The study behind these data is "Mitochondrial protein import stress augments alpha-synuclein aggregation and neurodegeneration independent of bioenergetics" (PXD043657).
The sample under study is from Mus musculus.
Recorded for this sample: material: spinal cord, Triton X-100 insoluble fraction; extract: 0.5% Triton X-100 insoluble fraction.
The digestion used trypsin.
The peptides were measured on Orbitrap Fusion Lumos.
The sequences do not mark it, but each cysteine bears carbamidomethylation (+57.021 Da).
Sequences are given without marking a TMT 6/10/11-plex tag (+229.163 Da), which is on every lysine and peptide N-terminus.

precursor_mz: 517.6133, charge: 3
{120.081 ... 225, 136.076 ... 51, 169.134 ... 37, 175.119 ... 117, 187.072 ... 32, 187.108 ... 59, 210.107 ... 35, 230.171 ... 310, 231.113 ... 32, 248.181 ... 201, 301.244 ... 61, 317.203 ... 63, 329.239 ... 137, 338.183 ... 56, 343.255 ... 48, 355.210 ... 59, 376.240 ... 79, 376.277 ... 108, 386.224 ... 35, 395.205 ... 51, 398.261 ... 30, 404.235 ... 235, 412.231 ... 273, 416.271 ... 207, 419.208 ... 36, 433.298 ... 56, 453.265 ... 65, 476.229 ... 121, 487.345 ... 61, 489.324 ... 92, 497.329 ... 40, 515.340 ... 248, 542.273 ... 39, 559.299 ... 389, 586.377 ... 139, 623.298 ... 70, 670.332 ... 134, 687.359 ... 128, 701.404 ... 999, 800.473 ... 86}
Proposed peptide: VSVADVQFGPM[+15.9949]R
Conf.: 0.99
Mods: oxidation on M11
Monoisotopic mass: 1549.8126 Da
Precursor error: +3.6 ppm
Share of listed intensity explained: 74%
Bonds covered: 10 of 11
Order not shown by the fragments: P10-M11
Peak labels: imm(F) = 120.081 | y1 = 175.119 | internal-AD = 187.072 | internal-SV = 187.108 | y3(2+) = 210.107 | tag ion = 230.171 | a1 = 301.244 | b1 = 329.239 | y3-CH4SO = 355.210 | b2-H2O = 398.261 | y4-CH4SO = 412.231 | b2 = 416.271 | y3 = 419.208 | y4 = 476.229 | a3 = 487.345 | b3-H2O = 497.329 | b3 = 515.340 | y5-CH4SO = 559.299 | b4 = 586.377 | y5 = 623.298 | y6-CH4SO = 687.359 | b5 = 701.404 | b6 = 800.473